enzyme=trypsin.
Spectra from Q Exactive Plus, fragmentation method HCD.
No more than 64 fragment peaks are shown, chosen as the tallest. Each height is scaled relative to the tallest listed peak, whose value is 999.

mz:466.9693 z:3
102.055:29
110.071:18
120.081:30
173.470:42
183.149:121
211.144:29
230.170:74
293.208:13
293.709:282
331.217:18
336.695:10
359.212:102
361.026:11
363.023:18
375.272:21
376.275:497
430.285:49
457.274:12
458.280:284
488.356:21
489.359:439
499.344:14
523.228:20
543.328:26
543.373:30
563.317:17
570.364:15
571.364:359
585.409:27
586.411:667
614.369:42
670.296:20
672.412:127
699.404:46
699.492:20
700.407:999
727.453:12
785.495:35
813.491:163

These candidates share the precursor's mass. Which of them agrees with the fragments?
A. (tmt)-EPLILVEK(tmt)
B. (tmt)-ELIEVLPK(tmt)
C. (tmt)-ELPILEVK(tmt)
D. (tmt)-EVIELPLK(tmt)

Select D ((tmt)-EVIELPLK(tmt)).

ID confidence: 99%
Annotation:
376.275 y1
489.359 y2
586.411 y3
293.709 y3++
699.492 y4
359.212 b1
458.280 b2
571.364 b3
700.407 b4
813.491 b5
331.217 a1
430.285 a2
543.373 a3
672.412 a4
785.495 a5
183.149 int(LP-CO)
211.144 int(LP)
102.055 immonium E
230.170 intact tag
Apparently also in the isolation window: (tmt)-LAEALFTSC(cam)R (3+, m/z 466.25): y4 523.228, b4 614.369, y5 670.296, b5 727.453